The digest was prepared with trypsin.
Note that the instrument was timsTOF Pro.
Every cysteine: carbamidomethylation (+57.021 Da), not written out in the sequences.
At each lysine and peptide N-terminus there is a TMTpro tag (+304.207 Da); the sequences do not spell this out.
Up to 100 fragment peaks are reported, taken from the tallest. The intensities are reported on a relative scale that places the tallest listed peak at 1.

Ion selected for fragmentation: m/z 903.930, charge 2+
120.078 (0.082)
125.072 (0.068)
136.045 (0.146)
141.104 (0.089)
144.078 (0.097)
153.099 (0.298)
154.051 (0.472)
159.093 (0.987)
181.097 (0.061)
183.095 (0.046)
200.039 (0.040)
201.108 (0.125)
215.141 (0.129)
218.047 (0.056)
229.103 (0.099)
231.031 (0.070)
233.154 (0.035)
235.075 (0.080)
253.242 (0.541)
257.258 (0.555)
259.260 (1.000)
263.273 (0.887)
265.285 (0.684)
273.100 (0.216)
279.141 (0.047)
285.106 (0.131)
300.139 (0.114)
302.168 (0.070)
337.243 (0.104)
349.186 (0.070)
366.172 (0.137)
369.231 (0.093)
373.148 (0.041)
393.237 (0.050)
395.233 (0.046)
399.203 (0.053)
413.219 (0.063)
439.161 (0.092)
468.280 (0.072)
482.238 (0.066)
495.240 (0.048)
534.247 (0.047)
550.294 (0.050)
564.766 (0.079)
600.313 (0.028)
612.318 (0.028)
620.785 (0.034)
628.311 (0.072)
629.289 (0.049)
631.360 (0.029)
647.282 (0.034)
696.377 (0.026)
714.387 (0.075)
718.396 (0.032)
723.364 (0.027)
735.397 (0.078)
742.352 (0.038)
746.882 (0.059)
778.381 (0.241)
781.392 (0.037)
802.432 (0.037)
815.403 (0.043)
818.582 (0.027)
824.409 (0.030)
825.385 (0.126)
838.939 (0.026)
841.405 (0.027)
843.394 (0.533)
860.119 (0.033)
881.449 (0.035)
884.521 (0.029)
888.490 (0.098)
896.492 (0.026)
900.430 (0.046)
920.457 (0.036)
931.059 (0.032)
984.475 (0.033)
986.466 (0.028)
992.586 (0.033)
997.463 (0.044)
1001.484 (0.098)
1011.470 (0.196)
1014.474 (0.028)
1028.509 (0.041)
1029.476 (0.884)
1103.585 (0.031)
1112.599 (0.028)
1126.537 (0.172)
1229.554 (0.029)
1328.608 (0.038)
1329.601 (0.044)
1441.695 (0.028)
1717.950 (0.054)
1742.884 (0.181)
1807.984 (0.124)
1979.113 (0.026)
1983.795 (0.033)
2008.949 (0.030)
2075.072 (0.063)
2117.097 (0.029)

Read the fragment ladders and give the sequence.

Precursor (2+) at m/z 903.930: neutral mass 1805.845 Da.

y fragments, read from the C-terminus, starting with one water and one proton (19.018):
y2 279.141: +260.123 = a gap (could be L/I + M(+15.99), or P + Y, in either order)
y3 366.172: +87.031 = S
y5 550.294: +184.122 = a gap (could be A + L/I, in either order)
y7 778.381: +228.087 = a gap (could be M + P, or N + N, in either order)
MH+ minus the last y ion: 1028.47 = a stretch that the mass alone does not identify

b series from the N-terminal end, starting value H+ (1.007):
b1 468.280: +467.273 = Y with the terminal +304.21
b2 628.311: +160.031 = C(+57.02)
b3 742.352: +114.041 = N
b4 843.394: +101.042 = T
b5 1029.476: +186.082 = W
b6 1126.537: +97.061 = P
b8 1328.608: +202.071 = a gap (could be A + M, or D + S, in either order)
b9 1441.695: +113.087 = L/I
Delta mass, final b ion to full peptide (MH+ minus water): 347.15 = a stretch that the mass alone does not identify

b 1126.537 plus y 550.294 differs from the neutral mass plus two protons by 131.03 = M
b 1328.608 plus y 550.294 differs from the neutral mass plus two protons by 71.04 = A

The steps fix YCNTWPMALS[260.123 Da], where a mass stands for residues that they leave open. Leu and Ile weigh the same, so both are written L.

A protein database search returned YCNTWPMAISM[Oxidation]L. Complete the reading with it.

M[Oxidation]L weighs 260.119, for the gap of 260.123.
Calculated mass 1805.848 Da; observed 1805.845 Da.

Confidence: 99%
Fragment annotation: imm W 159.093, y_2-64 215.141, y_2 279.141, int PMA 300.139, y_3 366.172, b_1 468.280, y_5 550.294, a_2 600.313, b_2 628.311, y_7-64 714.387, b_3 742.352, y_7 778.381, a_4 815.403, b_4-18 825.385, b_4 843.394, a_5 1001.484, b_5-18 1011.470, b_5 1029.476, b_6 1126.537, b_8 1328.608, b_8 M+1 1329.601, b_9 1441.695